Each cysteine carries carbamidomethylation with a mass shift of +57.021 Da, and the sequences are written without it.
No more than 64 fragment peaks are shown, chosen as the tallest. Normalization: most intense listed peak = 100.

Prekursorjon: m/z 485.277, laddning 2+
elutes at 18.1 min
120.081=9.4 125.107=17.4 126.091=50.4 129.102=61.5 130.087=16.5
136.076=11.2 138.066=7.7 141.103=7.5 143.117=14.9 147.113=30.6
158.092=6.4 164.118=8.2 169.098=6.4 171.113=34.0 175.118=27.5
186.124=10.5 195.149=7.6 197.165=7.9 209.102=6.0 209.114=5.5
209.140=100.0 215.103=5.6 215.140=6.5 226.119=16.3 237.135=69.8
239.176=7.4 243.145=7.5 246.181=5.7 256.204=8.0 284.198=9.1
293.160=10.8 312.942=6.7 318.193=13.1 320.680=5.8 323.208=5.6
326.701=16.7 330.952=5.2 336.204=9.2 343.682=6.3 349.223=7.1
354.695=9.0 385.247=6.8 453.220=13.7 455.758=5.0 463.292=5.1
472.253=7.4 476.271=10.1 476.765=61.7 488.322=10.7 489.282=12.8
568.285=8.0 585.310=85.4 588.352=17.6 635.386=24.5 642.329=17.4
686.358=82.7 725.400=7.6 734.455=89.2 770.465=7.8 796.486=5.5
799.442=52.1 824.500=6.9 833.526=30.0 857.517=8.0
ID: (ac)-KLTPQGQR (85%)
Mods: acetylation on the N-terminus
Elemental formula: C41H72N14O13
Theoretical neutral mass: 968.5403 Da
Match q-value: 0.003
Measured neutral mass: 968.539 Da
Order not shown by the fragments: P4-Q7
Fragment ions: a1 143.12 | y1-NH3 158.09 | b1 171.11 | y1 175.12 | a2 256.20 | b2 284.20 | y5 2+ 293.16 | y6 2+ 343.68 | b3 385.25 | precursor-H2O 2+ 476.27 | precursor-NH3 2+ 476.77 | y5-NH3 568.29 | y5 585.31 | y6 686.36 | y7 799.44

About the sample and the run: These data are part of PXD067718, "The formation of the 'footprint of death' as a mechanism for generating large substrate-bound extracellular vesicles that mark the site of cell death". Sample species: Homo sapiens. Recorded for this sample: strain: A431; treatment: BH3-mimetic cocktail (ABT-737 plus S63845); dose: 2.5 µM ABT-737, 0.5 µM S63845. Enzyme used for proteolysis: trypsin. Fragmentation by HCD; spectra measured on Orbitrap Eclipse.